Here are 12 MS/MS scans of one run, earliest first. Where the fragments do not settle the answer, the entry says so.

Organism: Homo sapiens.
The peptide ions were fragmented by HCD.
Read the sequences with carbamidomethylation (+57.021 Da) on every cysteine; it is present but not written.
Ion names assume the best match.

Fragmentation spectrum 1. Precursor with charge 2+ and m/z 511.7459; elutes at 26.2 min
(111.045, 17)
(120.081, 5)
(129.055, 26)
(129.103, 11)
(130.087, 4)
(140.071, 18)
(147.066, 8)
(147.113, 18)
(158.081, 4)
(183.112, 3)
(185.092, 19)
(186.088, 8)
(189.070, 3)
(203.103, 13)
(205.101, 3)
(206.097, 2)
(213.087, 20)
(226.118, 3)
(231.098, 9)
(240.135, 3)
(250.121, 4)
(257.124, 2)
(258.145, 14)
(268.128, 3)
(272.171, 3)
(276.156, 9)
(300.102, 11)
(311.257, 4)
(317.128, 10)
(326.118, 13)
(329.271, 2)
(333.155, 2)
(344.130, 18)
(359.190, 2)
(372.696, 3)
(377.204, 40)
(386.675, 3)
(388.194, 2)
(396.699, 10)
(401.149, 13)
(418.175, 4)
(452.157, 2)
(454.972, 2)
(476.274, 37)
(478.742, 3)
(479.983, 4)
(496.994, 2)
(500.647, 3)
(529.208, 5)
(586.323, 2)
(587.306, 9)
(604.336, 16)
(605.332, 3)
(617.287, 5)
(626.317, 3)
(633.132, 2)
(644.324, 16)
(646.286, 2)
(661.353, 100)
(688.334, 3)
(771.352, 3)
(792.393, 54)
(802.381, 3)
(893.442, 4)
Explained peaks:
y6: 661.353
y7: 792.393
y3: 377.204
y4: 476.274
b2-H2O: 213.087
y1: 147.113
b3-H2O: 344.130
y5: 604.336
y6-NH3: 644.324
y2-H2O: 258.145
b4-H2O: 401.149
a2: 203.103
y1-H2O: 129.103
y7^2: 396.699
int. MGQ: 317.128
b2: 231.098
y2: 276.156
y5-NH3: 587.306
int. GQ: 186.088
b5-H2O: 529.208
y8: 893.442
int. TMGQ: 418.175
y1-NH3: 130.087
int. MG: 189.070
b6: 646.286
y5-H2O: 586.323
y3-H2O: 359.190
Best candidate: ETMGQVTEK (prob. 99%)
Calculated monoisotopic mass: 1021.4750 Da; Bond coverage: 8 of 8

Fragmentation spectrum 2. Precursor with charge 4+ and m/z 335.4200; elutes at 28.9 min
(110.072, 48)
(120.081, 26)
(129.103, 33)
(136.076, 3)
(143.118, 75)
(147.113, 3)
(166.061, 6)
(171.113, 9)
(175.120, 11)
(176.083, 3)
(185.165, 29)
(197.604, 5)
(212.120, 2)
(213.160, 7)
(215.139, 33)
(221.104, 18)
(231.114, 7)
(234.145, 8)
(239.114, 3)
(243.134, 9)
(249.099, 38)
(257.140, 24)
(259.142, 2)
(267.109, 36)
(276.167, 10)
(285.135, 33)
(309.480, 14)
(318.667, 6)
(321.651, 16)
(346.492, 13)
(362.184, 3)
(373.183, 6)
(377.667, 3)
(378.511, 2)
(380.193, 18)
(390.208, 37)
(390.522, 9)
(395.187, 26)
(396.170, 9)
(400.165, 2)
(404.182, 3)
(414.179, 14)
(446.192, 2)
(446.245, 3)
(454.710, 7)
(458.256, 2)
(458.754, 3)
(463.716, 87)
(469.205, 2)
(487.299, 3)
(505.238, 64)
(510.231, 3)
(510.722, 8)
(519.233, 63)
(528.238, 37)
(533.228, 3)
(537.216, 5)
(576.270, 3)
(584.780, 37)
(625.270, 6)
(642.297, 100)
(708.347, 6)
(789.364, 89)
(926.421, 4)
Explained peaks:
y5: 642.297
y6: 789.364
y7^2: 463.716
a2: 143.118
y4: 505.238
y8-H2O^2: 519.233
immonium H: 110.072
int. EH-H2O: 249.099
y8^2: 528.238
y3: 390.208
y9^2: 584.780
int. EH: 267.109
int. HF: 285.135
int. LE-CO: 215.139
int. VL-CO: 185.165
y6^2: 395.187
immonium F: 120.081
int. HF-CO: 257.140
int. LEH: 380.193
y5^2: 321.651
int. EHF: 414.179
y7^3: 309.480
y1: 175.120
y2: 276.167
int. LE: 243.134
int. EHF-H2O: 396.170
b2: 171.113
int. VL: 213.160
y7-H2O^2: 454.710
y5-NH3: 625.270
y3-NH3: 373.183
y7: 926.421
int. LEH-H2O: 362.184
y9-NH3^2: 576.270
int. EH-CO: 239.114
y2-NH3: 259.142
int. FHD: 400.165
Best candidate: AVLEHFHDNTR (prob. 99%)
Calculated monoisotopic mass: 1337.6476 Da; Bond coverage: 9 of 10

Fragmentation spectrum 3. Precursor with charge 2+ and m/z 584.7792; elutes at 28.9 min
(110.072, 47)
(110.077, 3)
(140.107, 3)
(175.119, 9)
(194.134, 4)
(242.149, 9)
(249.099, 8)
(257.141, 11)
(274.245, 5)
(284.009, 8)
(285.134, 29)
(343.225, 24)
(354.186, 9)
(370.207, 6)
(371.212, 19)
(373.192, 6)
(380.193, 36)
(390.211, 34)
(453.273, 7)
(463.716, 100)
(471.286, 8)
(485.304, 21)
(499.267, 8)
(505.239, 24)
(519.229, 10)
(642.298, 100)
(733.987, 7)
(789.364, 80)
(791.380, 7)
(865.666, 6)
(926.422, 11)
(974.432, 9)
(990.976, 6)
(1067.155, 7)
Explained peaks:
y7^2: 463.716
y5: 642.298
y6: 789.364
immonium H: 110.072
b3: 380.193
y3: 390.211
int. HF: 285.134
y4: 505.239
int. HF-CO: 257.141
y7: 926.422
y8-H2O^2: 519.229
y1: 175.119
Best candidate: LEHFHDNTR (prob. 99%)
Calculated monoisotopic mass: 1167.5421 Da; Bond coverage: 6 of 8

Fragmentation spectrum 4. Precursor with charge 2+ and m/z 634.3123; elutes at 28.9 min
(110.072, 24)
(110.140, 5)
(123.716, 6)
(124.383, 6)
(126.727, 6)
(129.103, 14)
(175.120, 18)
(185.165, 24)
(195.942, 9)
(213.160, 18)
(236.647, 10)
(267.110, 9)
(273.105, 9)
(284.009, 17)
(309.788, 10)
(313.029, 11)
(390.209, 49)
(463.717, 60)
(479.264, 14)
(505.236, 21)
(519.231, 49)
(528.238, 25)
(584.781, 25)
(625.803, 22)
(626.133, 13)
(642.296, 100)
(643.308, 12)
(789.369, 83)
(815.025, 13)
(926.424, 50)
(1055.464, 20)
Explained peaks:
y5: 642.296
y6: 789.369
y7^2: 463.717
y7: 926.424
y3: 390.209
y8-H2O^2: 519.231
y9^2: 584.781
y8^2: 528.238
a2: 185.165
immonium H: 110.072
precursor-NH3^2: 625.803
y4: 505.236
y8: 1055.464
y1: 175.120
b2: 213.160
b4: 479.264
int. EH: 267.110
Best candidate: VLEHFHDNTR (prob. 99%)
Calculated monoisotopic mass: 1266.6105 Da; Bond coverage: 8 of 9

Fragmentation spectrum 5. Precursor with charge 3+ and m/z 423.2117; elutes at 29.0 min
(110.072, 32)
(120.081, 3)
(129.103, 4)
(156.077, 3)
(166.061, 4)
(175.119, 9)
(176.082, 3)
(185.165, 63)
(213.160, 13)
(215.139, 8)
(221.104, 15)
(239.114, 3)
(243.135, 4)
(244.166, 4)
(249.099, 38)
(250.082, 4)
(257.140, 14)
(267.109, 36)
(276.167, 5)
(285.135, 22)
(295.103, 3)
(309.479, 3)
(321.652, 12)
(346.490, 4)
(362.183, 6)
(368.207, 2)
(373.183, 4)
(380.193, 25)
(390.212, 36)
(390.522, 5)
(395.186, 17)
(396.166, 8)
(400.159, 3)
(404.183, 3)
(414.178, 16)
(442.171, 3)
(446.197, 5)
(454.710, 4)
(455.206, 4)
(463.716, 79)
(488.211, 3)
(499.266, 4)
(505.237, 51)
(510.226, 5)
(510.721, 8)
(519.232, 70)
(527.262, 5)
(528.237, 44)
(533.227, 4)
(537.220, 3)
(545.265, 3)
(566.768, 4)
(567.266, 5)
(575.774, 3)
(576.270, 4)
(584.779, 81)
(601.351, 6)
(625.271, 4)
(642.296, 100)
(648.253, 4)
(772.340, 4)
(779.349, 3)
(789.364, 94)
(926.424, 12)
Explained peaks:
y5: 642.296
y6: 789.364
y9^2: 584.779
y7^2: 463.716
y8-H2O^2: 519.232
a2: 185.165
y4: 505.237
y8^2: 528.237
int. EH-H2O: 249.099
y3: 390.212
int. EH: 267.109
immonium H: 110.072
int. LEH: 380.193
int. HF: 285.135
y6^2: 395.186
int. EHF: 414.178
int. HF-CO: 257.140
b2: 213.160
y5^2: 321.652
y7: 926.424
y1: 175.119
int. EHF-H2O: 396.166
int. LE-CO: 215.139
int. LEH-H2O: 362.183
int. LEHF: 527.262
y2: 276.167
int. LE: 243.135
y5-NH3: 625.271
y7-NH3^2: 455.206
y7-H2O^2: 454.710
y9-NH3^2: 576.270
y3-NH3: 373.183
y6-NH3: 772.340
y9-H2O^2: 575.774
int. EH-CO: 239.114
y4-NH3: 488.211
y7^3: 309.479
immonium F: 120.081
int. HFHD: 537.220
int. FHD: 400.159
Best candidate: VLEHFHDNTR (prob. 99%)
Calculated monoisotopic mass: 1266.6105 Da; Bond coverage: 9 of 9

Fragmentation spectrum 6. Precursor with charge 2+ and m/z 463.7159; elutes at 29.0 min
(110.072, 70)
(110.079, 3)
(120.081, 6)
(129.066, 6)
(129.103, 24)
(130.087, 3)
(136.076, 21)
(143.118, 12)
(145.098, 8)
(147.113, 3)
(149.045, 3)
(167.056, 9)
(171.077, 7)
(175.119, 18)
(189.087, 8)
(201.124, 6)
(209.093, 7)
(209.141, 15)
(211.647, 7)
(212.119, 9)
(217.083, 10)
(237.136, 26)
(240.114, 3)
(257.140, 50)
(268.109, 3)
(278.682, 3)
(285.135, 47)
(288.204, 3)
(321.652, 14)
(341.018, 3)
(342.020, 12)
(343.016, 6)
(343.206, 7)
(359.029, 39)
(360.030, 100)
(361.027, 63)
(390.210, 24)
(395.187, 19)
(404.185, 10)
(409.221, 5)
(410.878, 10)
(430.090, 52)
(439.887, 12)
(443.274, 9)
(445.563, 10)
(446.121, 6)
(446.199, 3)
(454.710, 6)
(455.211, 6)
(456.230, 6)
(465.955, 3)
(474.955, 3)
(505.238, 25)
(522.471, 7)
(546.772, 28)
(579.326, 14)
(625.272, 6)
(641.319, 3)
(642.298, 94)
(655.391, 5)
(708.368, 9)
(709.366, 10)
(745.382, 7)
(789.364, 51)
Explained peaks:
y5: 642.298
immonium H: 110.072
y6: 789.364
a2: 257.140
b2: 285.135
y4: 505.238
y3: 390.210
y6^2: 395.187
y1: 175.119
y5^2: 321.652
b3-H2O: 404.185
precursor-H2O^2 M+1: 455.211
precursor-H2O^2: 454.710
y5-NH3: 625.272
immonium F: 120.081
Best candidate: HFHDNTR (prob. 98%)
Calculated monoisotopic mass: 925.4155 Da; Bond coverage: 5 of 6

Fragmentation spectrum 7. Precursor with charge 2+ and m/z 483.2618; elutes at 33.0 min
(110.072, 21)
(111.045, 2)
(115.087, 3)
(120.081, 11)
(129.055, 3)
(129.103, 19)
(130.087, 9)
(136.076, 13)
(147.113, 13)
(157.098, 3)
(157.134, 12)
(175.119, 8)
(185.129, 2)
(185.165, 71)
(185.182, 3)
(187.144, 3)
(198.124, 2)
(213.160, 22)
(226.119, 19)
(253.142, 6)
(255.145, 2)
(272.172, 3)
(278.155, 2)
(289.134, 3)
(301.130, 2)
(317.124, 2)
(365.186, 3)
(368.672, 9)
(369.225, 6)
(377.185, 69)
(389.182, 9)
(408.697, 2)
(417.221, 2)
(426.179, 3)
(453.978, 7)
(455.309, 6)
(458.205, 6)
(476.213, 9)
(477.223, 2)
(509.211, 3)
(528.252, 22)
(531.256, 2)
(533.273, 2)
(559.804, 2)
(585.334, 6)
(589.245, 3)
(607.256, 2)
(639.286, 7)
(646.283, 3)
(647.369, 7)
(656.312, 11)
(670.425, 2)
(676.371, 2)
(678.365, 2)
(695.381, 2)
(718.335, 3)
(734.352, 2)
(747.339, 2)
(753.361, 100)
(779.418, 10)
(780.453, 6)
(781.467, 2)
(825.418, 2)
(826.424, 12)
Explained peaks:
y6: 753.361
a2: 185.165
y6^2: 377.185
y4: 528.252
b2: 213.160
y1-H2O: 129.103
int. PQ: 226.119
immonium Y: 136.076
y1: 147.113
y5: 656.312
y1-NH3: 130.087
int. PQYS: 476.213
y6-NH3^2: 368.672
int. PQY: 389.182
y5-NH3: 639.286
y3: 365.186
int. PQYSM: 607.256
int. PQ-CO: 198.124
y2: 278.155
Best candidate: IVPQYSMK (prob. 99%)
Calculated monoisotopic mass: 964.5052 Da; Bond coverage: 6 of 7

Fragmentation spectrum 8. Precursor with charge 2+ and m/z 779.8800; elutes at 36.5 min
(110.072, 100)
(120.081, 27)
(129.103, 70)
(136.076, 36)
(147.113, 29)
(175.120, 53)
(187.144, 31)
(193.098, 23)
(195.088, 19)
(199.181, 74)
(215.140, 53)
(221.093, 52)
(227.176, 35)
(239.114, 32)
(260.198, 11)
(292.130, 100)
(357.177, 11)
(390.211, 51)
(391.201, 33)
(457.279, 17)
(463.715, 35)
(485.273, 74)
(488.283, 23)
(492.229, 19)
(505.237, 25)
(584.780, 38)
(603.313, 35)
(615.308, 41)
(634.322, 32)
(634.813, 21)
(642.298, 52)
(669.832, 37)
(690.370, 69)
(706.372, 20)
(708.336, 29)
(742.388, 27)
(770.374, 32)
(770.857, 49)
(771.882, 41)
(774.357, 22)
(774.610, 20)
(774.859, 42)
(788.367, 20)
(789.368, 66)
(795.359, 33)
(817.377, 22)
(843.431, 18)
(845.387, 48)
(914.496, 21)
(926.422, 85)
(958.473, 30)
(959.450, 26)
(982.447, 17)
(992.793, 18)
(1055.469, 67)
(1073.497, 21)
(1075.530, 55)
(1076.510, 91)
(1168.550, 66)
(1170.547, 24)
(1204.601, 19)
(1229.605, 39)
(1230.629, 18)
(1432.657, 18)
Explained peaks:
immonium H: 110.072
b3: 292.130
y7: 926.422
y8: 1055.469
y6: 789.368
y9: 1168.550
y1: 175.120
b2: 221.093
y5: 642.298
y3: 390.211
y9^2: 584.780
y11^2: 669.832
immonium Y: 136.076
y7^2: 463.715
b4: 391.201
immonium F: 120.081
y4: 505.237
a2: 193.098
Best candidate: GYAVLEHFHDNTR (prob. 90%)
Calculated monoisotopic mass: 1557.7324 Da; Bond coverage: 10 of 12

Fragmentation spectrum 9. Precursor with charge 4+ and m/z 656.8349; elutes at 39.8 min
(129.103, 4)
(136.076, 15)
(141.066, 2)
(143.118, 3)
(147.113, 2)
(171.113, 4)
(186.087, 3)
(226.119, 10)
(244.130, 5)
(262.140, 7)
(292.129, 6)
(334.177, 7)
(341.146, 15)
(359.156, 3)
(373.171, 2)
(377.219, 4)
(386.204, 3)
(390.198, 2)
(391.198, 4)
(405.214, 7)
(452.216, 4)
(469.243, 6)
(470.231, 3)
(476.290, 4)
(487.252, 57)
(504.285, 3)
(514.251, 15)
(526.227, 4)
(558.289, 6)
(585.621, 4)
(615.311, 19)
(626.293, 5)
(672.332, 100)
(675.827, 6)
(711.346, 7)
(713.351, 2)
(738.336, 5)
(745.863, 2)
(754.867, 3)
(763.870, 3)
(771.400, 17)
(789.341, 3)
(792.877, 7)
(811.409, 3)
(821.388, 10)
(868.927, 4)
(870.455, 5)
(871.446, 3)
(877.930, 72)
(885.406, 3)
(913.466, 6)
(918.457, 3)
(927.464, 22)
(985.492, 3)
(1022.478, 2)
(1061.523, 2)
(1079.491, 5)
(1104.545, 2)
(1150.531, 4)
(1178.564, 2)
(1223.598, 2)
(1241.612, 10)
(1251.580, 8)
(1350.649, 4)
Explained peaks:
y7: 672.332
b17^2: 877.930
y4: 487.252
b18^2: 927.464
y6: 615.311
y8: 771.400
int. PSTID: 514.251
immonium Y: 136.076
int. PQD: 341.146
b12: 1241.612
int. PQ: 226.119
b3: 334.177
b4: 405.214
y2: 262.140
y5: 558.289
int. GYA: 292.129
y4-H2O: 469.243
y4^2: 244.130
b9: 870.455
y1-H2O: 129.103
b2: 171.113
b17^3: 585.621
a5: 476.290
b17-H2O^2: 868.927
int. GYAV: 391.198
a4: 377.219
y10: 985.492
b15-H2O^2: 754.867
b16-H2O^2: 811.409
b18-H2O^2: 918.457
b5: 504.285
a2: 143.118
y8^2: 386.204
int. GGA: 186.087
b15^2: 763.870
y3: 390.198
b11: 1104.545
b14^2: 713.351
y1: 147.113
b12-H2O: 1223.598
y3-NH3: 373.171
Best candidate: LGYAVTAGHFSHPSTIDVVGGAPQDK (prob. 99%)
Calculated monoisotopic mass: 2623.3031 Da; Bond coverage: 19 of 25

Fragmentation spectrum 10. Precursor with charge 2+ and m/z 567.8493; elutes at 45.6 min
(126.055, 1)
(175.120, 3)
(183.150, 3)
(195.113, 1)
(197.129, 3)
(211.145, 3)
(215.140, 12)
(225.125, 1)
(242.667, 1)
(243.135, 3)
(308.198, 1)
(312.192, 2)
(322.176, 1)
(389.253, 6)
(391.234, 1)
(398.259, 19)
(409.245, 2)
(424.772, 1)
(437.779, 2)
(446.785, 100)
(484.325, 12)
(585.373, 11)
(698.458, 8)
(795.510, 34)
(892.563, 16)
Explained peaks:
y8^2: 446.785
y7: 795.510
y7^2: 398.259
y8: 892.563
a2: 215.140
y4: 484.325
y5: 585.373
y6: 698.458
y7-H2O^2: 389.253
int. LP-CO: 183.150
int. LP: 211.145
b2: 243.135
y1: 175.120
int. PV: 197.129
a3: 312.192
int. PPLT: 409.245
y8-H2O^2: 437.779
b2-H2O: 225.125
int. LPP: 308.198
int. PP: 195.113
b3-H2O: 322.176
Best candidate: ELPPLTPVLR (prob. 90%)
Calculated monoisotopic mass: 1133.6808 Da; Bond coverage: 6 of 9

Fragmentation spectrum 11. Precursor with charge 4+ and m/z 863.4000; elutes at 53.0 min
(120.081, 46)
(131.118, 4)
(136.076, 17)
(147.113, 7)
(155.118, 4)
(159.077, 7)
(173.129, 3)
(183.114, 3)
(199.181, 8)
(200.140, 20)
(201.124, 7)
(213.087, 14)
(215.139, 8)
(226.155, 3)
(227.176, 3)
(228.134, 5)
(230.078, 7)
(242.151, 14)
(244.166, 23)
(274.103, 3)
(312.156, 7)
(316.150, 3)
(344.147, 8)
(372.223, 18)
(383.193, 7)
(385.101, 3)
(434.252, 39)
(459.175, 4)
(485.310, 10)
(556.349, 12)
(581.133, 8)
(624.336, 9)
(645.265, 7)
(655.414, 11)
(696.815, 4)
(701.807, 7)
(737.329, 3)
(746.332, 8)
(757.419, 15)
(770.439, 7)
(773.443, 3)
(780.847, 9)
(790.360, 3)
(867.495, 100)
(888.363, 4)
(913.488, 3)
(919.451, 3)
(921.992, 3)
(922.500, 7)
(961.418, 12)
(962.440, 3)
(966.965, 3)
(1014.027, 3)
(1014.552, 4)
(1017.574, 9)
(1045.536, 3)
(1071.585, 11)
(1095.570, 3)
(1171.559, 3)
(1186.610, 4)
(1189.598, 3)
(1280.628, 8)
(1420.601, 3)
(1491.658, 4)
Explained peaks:
y9: 867.495
immonium F: 120.081
y9^2: 434.252
y2: 244.166
y4: 372.223
immonium Y: 136.076
int. PD: 213.087
int. AIG: 242.151
b19^2: 961.418
y6: 556.349
y11: 1071.585
y7: 655.414
y5: 485.310
b16-H2O^2: 780.847
int. LDD: 344.147
b15^2: 746.332
b14-H2O^2: 701.807
b13-H2O^2: 645.265
int. SI: 201.124
int. PDV: 312.156
int. PDVA: 383.193
int. DN: 230.078
y8: 770.439
y1: 147.113
b2: 159.077
int. DDLD: 459.175
y10: 1014.552
y12: 1186.610
b15: 1491.658
y2-H2O: 226.155
int. SLD: 316.150
int. SI-H2O: 183.114
b3: 274.103
b14: 1420.601
b15-H2O^2: 737.329
y23-NH3^2: 1171.559
int. SI-CO: 173.129
Best candidate: TGDGAYNAHFGESIASLDDLDNDGFPDVAIGAPK with an M+1 precursor (prob. 55%); alternatively TGDGAYNAHFGESIASLDDLDN(deam)DGFPDVAIGAPK (prob. 35%)

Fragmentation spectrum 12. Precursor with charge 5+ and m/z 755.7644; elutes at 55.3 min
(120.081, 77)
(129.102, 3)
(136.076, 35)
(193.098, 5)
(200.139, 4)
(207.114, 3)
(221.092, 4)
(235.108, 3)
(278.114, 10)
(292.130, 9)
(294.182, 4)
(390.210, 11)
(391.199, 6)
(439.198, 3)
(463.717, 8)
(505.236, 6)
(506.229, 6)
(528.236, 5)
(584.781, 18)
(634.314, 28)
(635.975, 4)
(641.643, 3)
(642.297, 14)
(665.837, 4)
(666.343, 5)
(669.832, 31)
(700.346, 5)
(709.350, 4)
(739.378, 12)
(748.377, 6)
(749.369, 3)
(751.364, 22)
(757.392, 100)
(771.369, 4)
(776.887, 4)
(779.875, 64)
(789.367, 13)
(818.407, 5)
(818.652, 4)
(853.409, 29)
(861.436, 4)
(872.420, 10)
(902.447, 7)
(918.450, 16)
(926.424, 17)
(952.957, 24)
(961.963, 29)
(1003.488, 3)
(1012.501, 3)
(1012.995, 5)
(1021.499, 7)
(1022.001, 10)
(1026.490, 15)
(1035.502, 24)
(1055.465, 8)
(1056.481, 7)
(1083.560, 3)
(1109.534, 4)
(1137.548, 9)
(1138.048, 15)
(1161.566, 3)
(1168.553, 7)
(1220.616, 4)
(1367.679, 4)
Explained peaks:
immonium F: 120.081
y13^2: 779.875
immonium Y: 136.076
y11^2: 669.832
y14^2: 853.409
b17^2: 961.963
y10^2: 634.314
b17-H2O^2: 952.957
b18^2: 1035.502
y12^2: 751.364
y9^2: 584.781
y7: 926.424
b16^2: 918.450
b18-H2O^2: 1026.490
b20^2 M+1: 1138.048
y5: 642.297
y6: 789.367
b12-H2O^2: 739.378
y3: 390.210
b2: 278.114
b20^2: 1137.548
int. GYA: 292.130
y7^2: 463.717
y8: 1055.465
y9: 1168.553
y4: 505.236
b12^2: 748.377
b4: 506.229
b3: 391.199
y8^2: 528.236
int. GY-CO: 193.098
y30^5: 700.346
b13^2: 776.887
int. GY: 221.092
y13-NH3^2: 771.369
b10: 1220.616
b11: 1367.679
int. SF: 235.108
b17^3: 641.643
int. SF-CO: 207.114
b9: 1083.560
int. SFFG: 439.198
Best candidate: YNLDPQRPVHFQGPADSFFGYAVLEHFHDNTR (prob. 99%)
Calculated monoisotopic mass: 3773.7764 Da; Bond coverage: 22 of 31